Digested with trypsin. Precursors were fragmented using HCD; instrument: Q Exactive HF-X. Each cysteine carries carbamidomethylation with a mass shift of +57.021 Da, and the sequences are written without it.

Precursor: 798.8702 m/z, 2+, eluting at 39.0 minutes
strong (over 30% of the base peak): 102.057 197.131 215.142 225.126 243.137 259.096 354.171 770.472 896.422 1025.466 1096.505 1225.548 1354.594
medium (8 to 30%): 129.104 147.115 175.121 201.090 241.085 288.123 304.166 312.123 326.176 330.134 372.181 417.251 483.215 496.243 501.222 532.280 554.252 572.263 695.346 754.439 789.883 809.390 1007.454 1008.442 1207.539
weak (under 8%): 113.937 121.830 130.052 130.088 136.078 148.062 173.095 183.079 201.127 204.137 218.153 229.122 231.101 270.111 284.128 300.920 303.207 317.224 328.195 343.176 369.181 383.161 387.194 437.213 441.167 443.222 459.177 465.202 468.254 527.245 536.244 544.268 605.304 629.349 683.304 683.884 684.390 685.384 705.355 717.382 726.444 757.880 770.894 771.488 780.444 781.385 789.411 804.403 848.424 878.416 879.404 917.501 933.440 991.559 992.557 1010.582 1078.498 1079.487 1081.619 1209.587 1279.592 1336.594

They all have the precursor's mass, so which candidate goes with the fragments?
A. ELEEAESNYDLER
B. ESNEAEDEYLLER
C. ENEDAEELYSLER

A, which is ELEEAESNYDLER. The number of matched b and y ions is 15 for A, 3 for B and 3 for C.

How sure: high
Fragment matches:
m/z 175.121: y1
m/z 304.166: y2
m/z 417.251: y3
m/z 532.280: y4
m/z 695.346: y5
m/z 809.390: y6
m/z 896.422: y7
m/z 1025.466: y8
m/z 1096.505: y9
m/z 1225.548: y10
m/z 1354.594: y11
m/z 243.137: b2
m/z 372.181: b3
m/z 501.222: b4
m/z 572.263: b5
m/z 878.416: y7-H2O
m/z 879.404: y7-NH3
m/z 1007.454: y8-H2O
m/z 1008.442: y8-NH3
m/z 1078.498: y9-H2O
m/z 1079.487: y9-NH3
m/z 1207.539: y10-H2O
m/z 1336.594: y11-H2O
m/z 225.126: b2-H2O
m/z 354.171: b3-H2O
m/z 483.215: b4-H2O
m/z 554.252: b5-H2O
m/z 683.304: b6-H2O
m/z 102.057: a1
m/z 215.142: a2
m/z 544.268: a5
m/z 173.095: int(EA-CO)
m/z 183.079: int(EA-H2O)
m/z 201.090: int(EA)
m/z 201.127: int(DL-CO)
m/z 229.122: int(DL)
m/z 231.101: int(EE-CO)
m/z 241.085: int(EE-H2O)
m/z 259.096: int(EE)
m/z 270.111: int(AES-H2O)
m/z 288.123: int(AES)
m/z 312.123: int(EEA-H2O)
m/z 330.134: int(EEA)
m/z 443.222: int(LEEA)
m/z 459.177: int(EEAE)
m/z 136.078: imm. Y